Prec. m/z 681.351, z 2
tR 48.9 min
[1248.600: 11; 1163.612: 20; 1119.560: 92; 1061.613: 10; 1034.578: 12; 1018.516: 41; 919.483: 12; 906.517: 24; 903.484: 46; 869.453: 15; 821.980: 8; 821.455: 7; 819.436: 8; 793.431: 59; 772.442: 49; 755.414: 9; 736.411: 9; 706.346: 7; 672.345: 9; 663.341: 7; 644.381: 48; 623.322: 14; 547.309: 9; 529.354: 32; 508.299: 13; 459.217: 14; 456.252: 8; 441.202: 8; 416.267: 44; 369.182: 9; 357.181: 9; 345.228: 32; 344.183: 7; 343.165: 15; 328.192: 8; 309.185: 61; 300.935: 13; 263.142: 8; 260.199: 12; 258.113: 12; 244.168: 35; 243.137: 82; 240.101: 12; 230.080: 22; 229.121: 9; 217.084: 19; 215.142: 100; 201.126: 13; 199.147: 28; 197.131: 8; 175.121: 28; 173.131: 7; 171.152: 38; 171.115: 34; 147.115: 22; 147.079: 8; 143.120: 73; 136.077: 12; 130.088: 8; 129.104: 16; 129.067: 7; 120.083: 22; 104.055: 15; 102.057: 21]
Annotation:
- y1 +R, 175.12
- y3 +GL, 345.23
- y4 +A, 416.27
- y5 +I, 529.35
- y6 +D, 644.38
- y7 +Q, 772.44
- y8 +M, 903.48
- y9 +D, 1018.52
- y10 +T, 1119.56
- y11 +E, 1248.60
- b2 +LE, 243.14
- b3 +T, 344.18
- b4 +D, 459.22
- y7-17, 755.41
- b4-18, 441.20
- a2, 215.14
- p-18(2+), 672.35
- AG internal, 129.07
- GL-28 internal, 143.12
- GL internal, 171.12
- DI-28 internal, 201.13
- TD internal, 217.08
- DI internal, 229.12
- QDI internal, 357.18
- E immonium, 102.06
- M immonium, 104.06
First choice: LETDMQDIAGLR [0.99]
Molecular formula: C56H96N16O21S
Monoisotopic mass: 1360.6657 Da
Explained intensity: 58%
Measured neutral mass: 1360.687 Da

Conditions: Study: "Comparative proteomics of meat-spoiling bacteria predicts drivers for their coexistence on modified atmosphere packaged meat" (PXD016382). Protein cleavage by trypsin. Setup: Q Exactive HF-X, HCD.